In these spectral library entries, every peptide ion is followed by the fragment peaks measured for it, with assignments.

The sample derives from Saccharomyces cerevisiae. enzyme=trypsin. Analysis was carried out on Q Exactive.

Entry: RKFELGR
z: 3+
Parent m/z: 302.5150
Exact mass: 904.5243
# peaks
66.37 <161>
69.07 <186>
70.07 <1499>
72.08 <1238>
84.04 <556> [imm E-18]
84.08 <1044> [imm K-17]
86.10 <10000> [imm L/I]
88.04 <104>
100.05 <114>
102.06 <929> [imm E]
104.05 <208>
110.07 <105>
112.09 <1116> [imm R-17]
114.05 <219>
115.09 <197>
116.07 <183>
120.08 <5210> [imm F]
129.10 <1440>
130.09 <167>
136.08 <583>
147.11 <596>
157.11 <405> [y1-18]
157.13 <2444>
158.09 <772> [y1-17]
170.12 <188>
173.09 <446>
173.12 <162> [y3^2]
174.13 <119>
175.12 <2744> [y1]
184.62 <510>
185.13 <737>
185.16 <203>
194.13 <554>
197.13 <544>
198.09 <128>
202.64 <2966>
207.63 <1083> [b3-18^2]
208.12 <114> [b3-17^2]
215.11 <677> [y2-17]
216.64 <390> [b3^2]
225.12 <167>
226.15 <178>
232.14 <4268> [y2]
235.65 <410>
249.12 <229>
249.64 <131>
258.16 <187>
267.16 <1021>
268.18 <634> [b2-17]
281.16 <134> [b4^2]
285.20 <1283> [b2]
288.15 <116>
288.20 <208>
304.16 <397>
314.70 <124>
315.19 <137>
323.70 <936>
328.20 <169> [y3-17]
345.22 <4502> [y3]
351.21 <506>
355.21 <166>
368.69 <117>
387.25 <160>
396.24 <909>
401.28 <133>
402.29 <384>
404.27 <410> [a3]
414.26 <162> [b3-18]
417.25 <964>
418.25 <2203>
419.20 <130>
432.27 <370> [b3]
456.26 <1299> [y4-18]
474.27 <1569> [y4]
488.17 <128>
488.30 <612>
489.30 <1548>
491.28 <164>
505.28 <135>
531.33 <485>
533.32 <204> [a4]
561.31 <598> [b4]
621.33 <195> [y5]
Certainty: very strong